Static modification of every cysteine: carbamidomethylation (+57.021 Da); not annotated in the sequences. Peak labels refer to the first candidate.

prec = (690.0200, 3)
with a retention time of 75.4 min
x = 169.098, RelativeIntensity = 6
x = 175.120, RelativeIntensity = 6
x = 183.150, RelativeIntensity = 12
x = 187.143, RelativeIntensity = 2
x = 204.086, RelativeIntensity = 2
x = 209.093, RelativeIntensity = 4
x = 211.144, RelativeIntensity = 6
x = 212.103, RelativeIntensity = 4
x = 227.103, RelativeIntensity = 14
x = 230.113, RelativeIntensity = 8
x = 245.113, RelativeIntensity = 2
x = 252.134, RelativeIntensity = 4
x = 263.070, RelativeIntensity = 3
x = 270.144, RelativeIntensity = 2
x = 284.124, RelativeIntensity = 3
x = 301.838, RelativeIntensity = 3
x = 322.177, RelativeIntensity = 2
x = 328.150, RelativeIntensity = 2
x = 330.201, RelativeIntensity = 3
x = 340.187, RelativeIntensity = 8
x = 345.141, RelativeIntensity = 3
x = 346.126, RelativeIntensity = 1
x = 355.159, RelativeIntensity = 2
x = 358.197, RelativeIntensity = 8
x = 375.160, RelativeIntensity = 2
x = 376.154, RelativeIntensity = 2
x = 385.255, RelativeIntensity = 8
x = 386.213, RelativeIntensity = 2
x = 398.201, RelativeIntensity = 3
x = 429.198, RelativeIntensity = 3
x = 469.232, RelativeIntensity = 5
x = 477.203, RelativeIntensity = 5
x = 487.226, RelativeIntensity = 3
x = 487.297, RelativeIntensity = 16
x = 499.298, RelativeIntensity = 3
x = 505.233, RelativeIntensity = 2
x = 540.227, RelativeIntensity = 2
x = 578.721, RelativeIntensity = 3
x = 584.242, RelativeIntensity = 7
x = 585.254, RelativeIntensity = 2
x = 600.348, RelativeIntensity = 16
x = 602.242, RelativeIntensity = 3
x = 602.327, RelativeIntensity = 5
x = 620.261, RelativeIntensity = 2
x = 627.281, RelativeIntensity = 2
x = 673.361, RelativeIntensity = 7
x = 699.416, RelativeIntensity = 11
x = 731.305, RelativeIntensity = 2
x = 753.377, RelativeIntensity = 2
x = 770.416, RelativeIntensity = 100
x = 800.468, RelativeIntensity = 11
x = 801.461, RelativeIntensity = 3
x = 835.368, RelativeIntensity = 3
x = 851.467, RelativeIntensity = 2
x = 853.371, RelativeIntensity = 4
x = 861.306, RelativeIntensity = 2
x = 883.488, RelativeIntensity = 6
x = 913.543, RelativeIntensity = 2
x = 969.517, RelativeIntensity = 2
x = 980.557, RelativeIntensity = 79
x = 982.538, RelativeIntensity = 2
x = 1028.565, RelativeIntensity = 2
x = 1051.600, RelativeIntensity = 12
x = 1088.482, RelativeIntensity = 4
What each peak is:
169.098	int PA
175.120	y1
183.150	int PL-CO
211.144	int PL
212.103	int TQ-H2O
227.103	b2-H2O
230.113	int TQ
245.113	b2
252.134	int PAT-H2O
263.070	int M[Oxidation]D
270.144	int PAT
284.124	int DPA
330.201	a3
340.187	b3-H2O
355.159	int PADA
358.197	b3
376.154	int LM[Oxidation]D
398.201	int PATQ
477.203	int TLM[Oxidation]D
487.226	b4-H2O
487.297	y4
505.233	b4
602.242	b5-H2O
602.327	y5
620.261	b5
673.361	y6
753.377	y7-NH3
770.416	y7
883.488	y8
980.557	y9
1051.600	y10
1088.482	b10
Rank 1: [Acetyl]-TTLM[Oxidation]DPATQAPLPADAIQR (very strong, 99%)
Modified residues: acetylation on the N-terminus and oxidation on M4 | Theoretical neutral mass: 2067.0307 Da | Mass error: +3.6 ppm | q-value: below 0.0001 | Protein match: NECAP PHear domain-containing protein (SMACR_01797, A0A8S9A892) | Position in protein: 2-20 | Observed mass: 2067.038 Da

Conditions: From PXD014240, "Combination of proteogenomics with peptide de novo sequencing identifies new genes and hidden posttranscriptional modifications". The sample was sourced from Sordaria macrospora. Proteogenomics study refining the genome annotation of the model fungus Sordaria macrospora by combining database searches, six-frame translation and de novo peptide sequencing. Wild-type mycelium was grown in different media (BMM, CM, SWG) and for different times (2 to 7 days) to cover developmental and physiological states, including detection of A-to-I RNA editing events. The sample: strain: R19027 (wild type); genotype: wild type; genome: PRJNA391581; material: mycelium; time: 7 days; medium: BMM liquid medium; method: trypsin digestion, pH 8. Digest: trypsin.